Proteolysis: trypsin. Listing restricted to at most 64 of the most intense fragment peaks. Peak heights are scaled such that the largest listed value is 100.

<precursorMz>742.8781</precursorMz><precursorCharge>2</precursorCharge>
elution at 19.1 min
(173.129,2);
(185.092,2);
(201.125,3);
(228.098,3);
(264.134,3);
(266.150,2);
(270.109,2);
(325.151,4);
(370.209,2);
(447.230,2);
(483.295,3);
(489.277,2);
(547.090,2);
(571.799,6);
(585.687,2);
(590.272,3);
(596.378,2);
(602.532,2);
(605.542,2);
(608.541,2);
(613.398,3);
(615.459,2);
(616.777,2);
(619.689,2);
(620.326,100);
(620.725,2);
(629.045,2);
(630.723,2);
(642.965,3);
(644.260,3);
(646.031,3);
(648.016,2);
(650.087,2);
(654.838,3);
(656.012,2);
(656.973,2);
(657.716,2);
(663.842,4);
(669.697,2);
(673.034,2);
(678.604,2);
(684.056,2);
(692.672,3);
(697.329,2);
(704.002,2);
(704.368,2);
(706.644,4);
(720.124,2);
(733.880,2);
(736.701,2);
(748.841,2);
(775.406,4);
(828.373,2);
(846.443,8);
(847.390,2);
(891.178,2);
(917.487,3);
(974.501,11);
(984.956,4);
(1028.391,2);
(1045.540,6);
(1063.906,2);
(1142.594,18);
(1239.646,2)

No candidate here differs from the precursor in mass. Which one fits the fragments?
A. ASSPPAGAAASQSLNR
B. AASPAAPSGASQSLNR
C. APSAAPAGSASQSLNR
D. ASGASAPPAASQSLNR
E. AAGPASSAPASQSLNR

Best fit: A
Matched b and y ion counts: 12 for A, 3 for B, 3 for C, 5 for D and 3 for E.

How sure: very strong, 99%
Labelled peaks: internal-SL-CO 173.129; internal-SP 185.092; internal-SL 201.125; b(3)-H2O 228.098; internal-PPA 266.150; b(4)-H2O 325.151; y(4) 489.277; y(12)++ 571.799; y(13)++ 620.326; y(14)-H2O++ 654.838; y(14)++ 663.842; y(6) 704.368; y(7) 775.406; y(8) 846.443; y(9) 917.487; y(10) 974.501; y(11) 1045.540; y(12) 1142.594; y(13) 1239.646